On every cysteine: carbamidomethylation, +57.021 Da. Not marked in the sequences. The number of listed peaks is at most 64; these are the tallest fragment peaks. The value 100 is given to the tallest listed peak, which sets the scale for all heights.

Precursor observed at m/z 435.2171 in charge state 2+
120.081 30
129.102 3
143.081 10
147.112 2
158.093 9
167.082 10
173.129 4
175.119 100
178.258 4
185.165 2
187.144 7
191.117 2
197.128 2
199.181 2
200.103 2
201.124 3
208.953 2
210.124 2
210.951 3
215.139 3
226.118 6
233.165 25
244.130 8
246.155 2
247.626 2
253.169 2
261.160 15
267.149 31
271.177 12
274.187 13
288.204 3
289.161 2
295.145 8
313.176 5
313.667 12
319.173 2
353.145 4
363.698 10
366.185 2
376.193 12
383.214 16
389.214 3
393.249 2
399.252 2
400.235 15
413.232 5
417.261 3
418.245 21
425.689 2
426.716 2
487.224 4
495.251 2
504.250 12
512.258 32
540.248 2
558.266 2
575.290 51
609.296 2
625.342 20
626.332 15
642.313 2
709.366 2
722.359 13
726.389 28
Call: FFAQSGGR
Conf.: 0.99
Modifications: none; Calculated monoisotopic mass: 868.4192 Da; Precursor error: +0.6 ppm; Intensity explained: 44%; Backbone bonds with an ion: 6 of 7; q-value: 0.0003; From protein: Piwi-like protein 1 (Piwil1, Q9JMB7); Residues whose order the peaks leave open: none
Labelled peaks: 120.081 = imm. F; 158.093 = y1-NH3+; 175.119 = y1+; 200.103 = internal-AQ; 267.149 = a2+; 289.161 = y3+; 295.145 = b2+; 366.185 = b3+; 376.193 = y4+; 487.224 = y5-NH3+; 504.250 = y5+; 558.266 = y6-NH3+; 575.290 = y6+; 722.359 = y7+

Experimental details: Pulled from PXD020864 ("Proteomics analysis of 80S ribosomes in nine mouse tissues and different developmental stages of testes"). In terms of species, the sample is from Mus musculus. Recorded for this sample: material: testis; time: 4 weeks postnatal; extract: 80S ribosome (monosome) proteins. The proteins were cleaved with trypsin. MS2 spectra: HCD, acquired on Orbitrap Fusion Lumos.